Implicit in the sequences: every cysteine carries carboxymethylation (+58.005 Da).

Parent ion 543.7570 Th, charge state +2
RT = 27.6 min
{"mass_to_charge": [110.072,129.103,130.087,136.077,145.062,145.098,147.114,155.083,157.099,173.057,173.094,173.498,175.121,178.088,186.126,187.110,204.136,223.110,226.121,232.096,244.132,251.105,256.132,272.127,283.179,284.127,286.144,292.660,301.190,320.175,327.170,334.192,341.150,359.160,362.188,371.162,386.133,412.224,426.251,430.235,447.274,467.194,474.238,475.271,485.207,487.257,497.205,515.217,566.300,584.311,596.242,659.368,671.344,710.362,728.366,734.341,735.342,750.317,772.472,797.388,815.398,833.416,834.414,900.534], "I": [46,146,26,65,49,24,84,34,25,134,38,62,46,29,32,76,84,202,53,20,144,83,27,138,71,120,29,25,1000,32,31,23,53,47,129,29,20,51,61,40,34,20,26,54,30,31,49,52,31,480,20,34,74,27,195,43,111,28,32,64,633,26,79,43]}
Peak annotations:
- y1+, 147.114
- y2+, 204.136
- y3+, 301.190
- y4+, 430.235
- y5+, 487.257
- y6+, 584.311
- y6++, 292.660
- y7+, 671.344
- y8+, 728.366
- y9+, 815.398
- b2+, 173.057
- b3+, 272.127
- b4+, 359.160
- y1-H2O+, 129.103
- y1-NH3+, 130.087
- y2-H2O+, 186.126
- y2-NH3+, 187.110
- y3-H2O+, 283.179
- y4-H2O+, 412.224
- y6-H2O+, 566.300
- y7-H2O++, 327.170
- y9-H2O+, 797.388
- b4-H2O+, 341.150
- b6-H2O+, 485.207
- a2+, 145.062
- a3+, 244.132
- int. PG, 155.083
- int. GV, 157.099
- int. SGS, 232.096
- int. PGE, 284.127
- int. SPGE, 371.162
Best match: DGVSGSPGEPGK
Est. probability: 99%
Elemental formula: C44H71N13O19
Calculated mass: 1085.4989 Da
Cleavages seen: 10 of 11
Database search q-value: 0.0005
Observed mass: 1085.499 Da
Residues whose order the peaks leave open: D1-G2

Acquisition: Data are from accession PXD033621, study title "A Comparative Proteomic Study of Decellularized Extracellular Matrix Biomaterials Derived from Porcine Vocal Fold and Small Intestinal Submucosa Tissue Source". Species of origin: Sus scrofa. Digestion protease: trypsin. Recorded on Orbitrap Fusion.